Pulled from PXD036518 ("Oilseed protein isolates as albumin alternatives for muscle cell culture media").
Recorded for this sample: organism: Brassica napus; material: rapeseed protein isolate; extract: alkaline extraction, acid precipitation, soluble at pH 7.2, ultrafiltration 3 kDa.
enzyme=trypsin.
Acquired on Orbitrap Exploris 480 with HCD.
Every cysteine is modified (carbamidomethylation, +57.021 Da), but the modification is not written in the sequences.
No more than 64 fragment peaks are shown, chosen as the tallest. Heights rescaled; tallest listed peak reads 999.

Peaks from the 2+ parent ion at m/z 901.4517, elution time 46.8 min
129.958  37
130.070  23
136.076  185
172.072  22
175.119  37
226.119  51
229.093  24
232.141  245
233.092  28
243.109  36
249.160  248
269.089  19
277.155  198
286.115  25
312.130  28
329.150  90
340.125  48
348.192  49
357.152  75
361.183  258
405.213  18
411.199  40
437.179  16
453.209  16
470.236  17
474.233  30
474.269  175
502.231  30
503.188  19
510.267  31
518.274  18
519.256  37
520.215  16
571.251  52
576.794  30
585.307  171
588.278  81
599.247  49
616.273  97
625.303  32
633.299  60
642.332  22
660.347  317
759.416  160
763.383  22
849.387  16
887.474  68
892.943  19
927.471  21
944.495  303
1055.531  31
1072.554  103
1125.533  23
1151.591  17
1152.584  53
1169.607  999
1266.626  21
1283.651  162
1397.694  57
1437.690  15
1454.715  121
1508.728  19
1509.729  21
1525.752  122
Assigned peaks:
  175.119 y(1)+
  232.141 y(2)+
  361.183 y(3)+
  474.269 y(4)+
  660.347 y(5)+
  759.416 y(6)+
  887.474 y(7)+
  944.495 y(8)+
  1072.554 y(9)+
  1169.607 y(10)+
  585.307 y(10)++
  1283.651 y(11)+
  642.332 y(11)++
  1397.694 y(12)+
  1454.715 y(13)+
  1525.752 y(14)+
  763.383 y(14)++
  277.155 b(2)+
  348.192 b(3)+
  405.213 b(4)+
  519.256 b(5)+
  633.299 b(6)+
  927.471 y(8)-NH3+
  1055.531 y(9)-NH3+
  1151.591 y(10)-H2O+
  1152.584 y(10)-NH3+
  576.794 y(10)-NH3++
  1266.626 y(11)-NH3+
  1437.690 y(13)-NH3+
  1508.728 y(14)-NH3+
  502.231 b(5)-NH3+
  616.273 b(6)-NH3+
  1125.533 b(11)-NH3+
  249.160 a(2)+
  892.943 prec-NH3++
  172.072 int(GN)
  226.119 int(PQ)
  229.093 int(NN)
  243.109 int(AGN)
  286.115 int(GNN)
  357.152 int(AGNN)
  411.199 int(PQGQ)
  510.267 int(PQGQV)
  136.076 Y immonium
  1509.729 y(14)-NH3+ iso1
Sequence: YLAGNNPQGQVWIEGR
Chance of being right: 99%
Lower-ranked matches: none
Chemical formula: C80H120N24O24
Error: -1.0 ppm
Cleavage: one end was not made by the enzyme